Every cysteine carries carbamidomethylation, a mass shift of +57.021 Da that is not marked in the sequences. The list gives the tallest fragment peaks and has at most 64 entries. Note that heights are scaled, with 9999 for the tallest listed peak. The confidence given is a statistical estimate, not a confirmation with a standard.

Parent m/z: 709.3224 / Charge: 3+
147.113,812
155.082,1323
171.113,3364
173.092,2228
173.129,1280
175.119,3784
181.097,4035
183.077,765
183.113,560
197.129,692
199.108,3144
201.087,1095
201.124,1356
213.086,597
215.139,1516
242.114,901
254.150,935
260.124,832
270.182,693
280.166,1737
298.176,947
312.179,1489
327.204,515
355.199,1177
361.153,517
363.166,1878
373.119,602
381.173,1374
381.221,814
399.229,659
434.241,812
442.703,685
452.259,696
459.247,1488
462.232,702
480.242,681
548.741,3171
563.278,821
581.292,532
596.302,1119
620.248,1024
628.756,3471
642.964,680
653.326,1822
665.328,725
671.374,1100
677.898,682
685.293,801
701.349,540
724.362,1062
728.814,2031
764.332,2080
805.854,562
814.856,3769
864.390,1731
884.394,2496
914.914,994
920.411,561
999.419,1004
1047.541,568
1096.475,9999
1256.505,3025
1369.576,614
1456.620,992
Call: EAPTVTASLCPDCAGHFHR (confidence 99%)
Formula: C89H136N28O29S2
Share of listed intensity explained: 80%
Neutral mass: 2124.945 Da
Residues whose order the peaks leave open: E1-A2
Matched peaks:
1096.475	y9
181.097	int PT-H2O
175.119	y1
814.856	y14²⁺
628.756	y10²⁺
171.113	int PT-CO
548.741	y9²⁺
199.108	int PT
1256.505	y10
884.394	y7
173.092	a2
764.332	y13²⁺
728.814	y12²⁺
653.326	y5
280.166	int PTV-H2O
864.390	y15²⁺
312.179	y2
459.247	y3
381.173	b4-H2O
201.124	int TV
173.129	int TV-CO
596.302	y4
201.087	b2
724.362	y6
620.248	y10-NH3²⁺
999.419	y8
914.914	y16²⁺
1456.620	y12
298.176	int PTV
242.114	int TAS-H2O
260.124	int TAS
685.293	y11²⁺
183.077	b2-H2O
442.703	y7²⁺
480.242	b5-H2O
1369.576	y11
373.119	int CPD
213.086	int PD
805.854	y14-H2O²⁺
183.113	int TV-H2O
581.292	b6-H2O
361.153	int SLC

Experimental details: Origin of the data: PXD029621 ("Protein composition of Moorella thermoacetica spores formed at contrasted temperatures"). Origin (species): Moorella thermoacetica ATCC 39073. Sample conditions: strain: ATCC 39073; material: spores; treatment: sporulation at 55 °C; medium: meat liver agar; extract: total spore protein extract. The protease here was trypsin. Tandem mass spectra were obtained on Exactive Plus by means of HCD fragmentation.